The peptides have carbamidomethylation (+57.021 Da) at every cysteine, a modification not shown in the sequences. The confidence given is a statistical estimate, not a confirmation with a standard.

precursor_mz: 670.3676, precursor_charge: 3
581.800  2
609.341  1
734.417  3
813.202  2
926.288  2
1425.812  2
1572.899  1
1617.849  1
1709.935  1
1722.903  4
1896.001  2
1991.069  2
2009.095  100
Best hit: LADHFGGK(hib)LHLGFIEIR
Confidence: doubtful
Could also be: none
Observed mass: 2008.081 Da
Marked peaks: [(734.417, "y6"), (1425.812, "y12"), (1709.935, "y14"), (1896.001, "y16"), (581.800, "b10++"), (2009.095, "p")]

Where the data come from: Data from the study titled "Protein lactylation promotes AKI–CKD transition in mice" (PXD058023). The material is from Mus musculus. The sample: material: kidney. The digest was prepared with trypsin. Source instrument: timsTOF Pro. Note that fragments of known charge are reported as if singly charged.